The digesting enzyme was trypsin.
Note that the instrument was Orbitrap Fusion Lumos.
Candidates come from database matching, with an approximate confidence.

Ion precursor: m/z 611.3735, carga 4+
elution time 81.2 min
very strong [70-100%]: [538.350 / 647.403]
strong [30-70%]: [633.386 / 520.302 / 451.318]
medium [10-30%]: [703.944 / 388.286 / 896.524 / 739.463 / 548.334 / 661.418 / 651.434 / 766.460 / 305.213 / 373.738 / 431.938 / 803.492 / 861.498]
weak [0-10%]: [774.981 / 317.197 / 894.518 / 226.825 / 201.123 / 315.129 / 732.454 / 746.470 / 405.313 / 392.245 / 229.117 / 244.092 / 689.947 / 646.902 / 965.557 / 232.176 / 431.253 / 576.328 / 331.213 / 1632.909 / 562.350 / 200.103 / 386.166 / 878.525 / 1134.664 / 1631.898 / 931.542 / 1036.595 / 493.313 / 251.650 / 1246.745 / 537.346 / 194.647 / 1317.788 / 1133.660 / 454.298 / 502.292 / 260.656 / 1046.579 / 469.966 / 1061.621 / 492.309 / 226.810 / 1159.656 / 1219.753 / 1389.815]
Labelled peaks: [(451.318, "y1 +K[TMTpro]"), (538.350, "y2 +S"), (651.434, "y3 +I"), (766.460, "y4 +D"), (894.518, "y6 +GA"), (965.557, "y7 +A"), (1036.595, "y8 +A"), (392.245, "b1 +[TMTpro]-S"), (520.302, "b2 +Q"), (633.386, "b3 +L"), (746.470, "b4 +I"), (861.498, "b5 +D"), (647.403, "b6^2+ +K[TMTpro]"), (703.944, "b7^2+ +I"), (739.463, "b8^2+ +A"), (774.981, "b9^2+ +A"), (803.492, "b10^2+ +G"), (896.524, "b12^2+ +AD"), (502.292, "b2-H2O"), (492.309, "a2"), (200.103, "int AAG"), (201.123, "int IS"), (229.117, "int ID"), (244.092, "int GAD"), (315.129, "int AGAD"), (548.334, "int DK[TMTpro]"), (661.418, "int IDK[TMTpro]"), (732.454, "int DK[TMTpro]IA"), (305.213, "whole tag")]
Matches: {"[TMTpro]-SQLIDK[TMTpro]IAAGADISK[TMTpro]": "99%"}
Modified residues: a TMTpro tag on the N-terminus, a TMTpro tag on K6 and a TMTpro tag on K15
Formula: C90[13C]21H191N21[15N]6O32
Share of listed intensity explained: 79%
Observed mass: 2441.465 Da
Order not shown by the fragments: none